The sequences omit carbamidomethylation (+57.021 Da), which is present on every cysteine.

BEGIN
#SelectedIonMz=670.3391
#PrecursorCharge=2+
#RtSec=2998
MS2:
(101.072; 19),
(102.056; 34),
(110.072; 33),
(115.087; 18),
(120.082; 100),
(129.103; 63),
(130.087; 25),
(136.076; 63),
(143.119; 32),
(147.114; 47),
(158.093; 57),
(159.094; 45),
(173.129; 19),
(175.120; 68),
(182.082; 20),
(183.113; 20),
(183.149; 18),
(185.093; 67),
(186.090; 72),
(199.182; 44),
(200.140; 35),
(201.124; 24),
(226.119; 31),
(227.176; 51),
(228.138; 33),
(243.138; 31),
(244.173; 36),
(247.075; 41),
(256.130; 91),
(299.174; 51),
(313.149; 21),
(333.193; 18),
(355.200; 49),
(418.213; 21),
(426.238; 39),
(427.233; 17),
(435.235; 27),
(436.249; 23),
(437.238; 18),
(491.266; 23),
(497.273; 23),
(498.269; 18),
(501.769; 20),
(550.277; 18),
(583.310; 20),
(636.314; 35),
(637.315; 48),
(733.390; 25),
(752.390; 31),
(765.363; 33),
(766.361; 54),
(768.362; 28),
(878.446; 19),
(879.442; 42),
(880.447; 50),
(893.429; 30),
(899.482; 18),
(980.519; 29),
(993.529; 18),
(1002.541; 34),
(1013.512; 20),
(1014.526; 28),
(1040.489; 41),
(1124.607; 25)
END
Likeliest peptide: NALFCLESAWK picked at isotope +1
Assignment confidence: highly likely
PTMs: only the fixed ones | Backbone bonds with an ion: 7 of 10 | Observed mass: 1338.664 Da (M+1 peak) | Order not fixed by the main ion series: N1-A2, L6-E7, S8-A9
Interpreted peaks:
102.06,immonium E
120.08,immonium F
129.10,y(1)-H2O
130.09,y(1)-NH3
147.11,y(1)
158.09,a(2)
159.09,immonium W
186.09,b(2)
299.17,b(3)
333.19,y(2)
491.27,y(4)
733.39,y(6)
893.43,y(7)
1040.49,y(8)

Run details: The specimen is from Homo sapiens. The sample: material: kidney biopsy, formalin-fixed paraffin-embedded; clinical group: focal segmental glomerulosclerosis (children). Digestion of the proteins employed trypsin. Tandem mass spectra were obtained on Q Exactive HF by means of HCD fragmentation.